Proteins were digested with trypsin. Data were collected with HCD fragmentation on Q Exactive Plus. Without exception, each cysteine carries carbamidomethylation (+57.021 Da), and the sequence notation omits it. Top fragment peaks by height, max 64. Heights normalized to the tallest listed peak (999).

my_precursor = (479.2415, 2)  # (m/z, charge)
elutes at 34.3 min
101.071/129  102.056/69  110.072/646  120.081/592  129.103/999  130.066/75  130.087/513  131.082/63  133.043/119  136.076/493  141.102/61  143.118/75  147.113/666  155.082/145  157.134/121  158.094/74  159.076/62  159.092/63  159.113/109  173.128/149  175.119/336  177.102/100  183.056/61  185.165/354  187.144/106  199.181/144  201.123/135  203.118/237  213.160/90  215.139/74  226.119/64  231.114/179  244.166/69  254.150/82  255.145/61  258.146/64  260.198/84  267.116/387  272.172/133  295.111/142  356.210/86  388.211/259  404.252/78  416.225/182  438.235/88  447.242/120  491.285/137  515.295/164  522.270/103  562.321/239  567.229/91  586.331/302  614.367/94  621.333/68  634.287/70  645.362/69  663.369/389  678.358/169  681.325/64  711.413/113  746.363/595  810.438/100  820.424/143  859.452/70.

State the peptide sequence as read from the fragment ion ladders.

With m/z 479.2415 and charge 2+, the precursor has a neutral mass of 956.468 Da.

From the C-terminus, the y series, with water plus one proton (19.018) as its origin:
y1 147.113: +128.095 = K
y2 260.198: +113.085 = L/I
y4 404.252: +144.054 = a gap consistent with G + S
y5 491.285: +87.033 = S
y6 562.321: +71.036 = A
y7 663.369: +101.048 = T
y8 810.438: +147.069 = F
Taking the last y ion from MH+ leaves 147.04 = M(+15.99)

Combined: M[Oxidation]FTAS(144.054 Da)LK. These steps give only the mass of each gap. L = Leu or Ile.

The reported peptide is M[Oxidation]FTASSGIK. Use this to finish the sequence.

- SG: calculated 144.053, observed 144.054
Its calculated mass is 956.464 Da, and the precursor gives 956.468.

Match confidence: very high
Fragment ions:
129.103,y1-H2O
147.113,y1
120.081,immonium F
130.087,y1-NH3
663.369,y7
267.116,a2
562.321,y6
231.114,b2-CH4SO
295.111,b2
491.285,y5
447.242,precursor-CH4SO++
810.438,y8
260.198,y2
404.252,y4
634.287,b7-CH4SO
645.362,y7-H2O
258.146,int. SGI